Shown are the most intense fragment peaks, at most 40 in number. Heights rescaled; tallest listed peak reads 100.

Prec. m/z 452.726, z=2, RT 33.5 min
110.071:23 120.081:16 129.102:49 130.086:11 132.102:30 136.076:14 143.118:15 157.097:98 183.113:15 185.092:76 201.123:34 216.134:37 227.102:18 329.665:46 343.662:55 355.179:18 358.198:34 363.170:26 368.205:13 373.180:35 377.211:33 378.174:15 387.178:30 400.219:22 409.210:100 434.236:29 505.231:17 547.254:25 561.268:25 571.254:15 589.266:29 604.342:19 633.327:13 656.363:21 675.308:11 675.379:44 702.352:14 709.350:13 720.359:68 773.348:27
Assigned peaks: 132.102 -> y1 +I, 358.198 -> y3 +PE, 505.231 -> y4 +M(+15.99), 633.327 -> y5 +K, 720.359 -> y6 +S, 409.210 -> y7^2 +P, 185.092 -> b2 +SP, 400.219 -> b4 +SK, 547.254 -> b5 +M(+15.99), 773.348 -> b7 +PE, 387.178 -> b7^2, 656.363 -> y6-CH4SO, 702.352 -> y6-H2O, 377.211 -> y7-CH4SO^2, 709.350 -> b7-CH4SO, 378.174 -> b7-H2O^2, 157.097 -> a2, 216.134 -> internal SK, 227.102 -> internal PE, 363.170 -> internal SKM(+15.99)
Ranked matches:
1. SPSKM(+15.99)PEI, probability 99%
Modified residues: oxidation on M5 | Chemical formula: C38H65N9O14S | Bond coverage: 6 of 7 | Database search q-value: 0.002 | Species: Homo sapiens | Observed mass: 903.437 Da

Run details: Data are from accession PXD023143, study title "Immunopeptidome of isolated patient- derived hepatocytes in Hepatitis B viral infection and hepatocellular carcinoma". Organism: Homo sapiens. HLA-I immunoprecipitation from isolated hepatocytes; peptides eluted with 0.15% TFA, 10 kDa filtered, C18/HLB desalted; nanoLC (50 cm C18, 2 h gradient) on Orbitrap Fusion Lumos, positive mode, DDA with HCD fragmentation. Recorded for this sample: extract: HLA-I bound peptides (immunoprecipitation). Measurement was carried out with no protease digestion. Note that the data were acquired on Orbitrap Fusion Lumos with HCD fragmentation.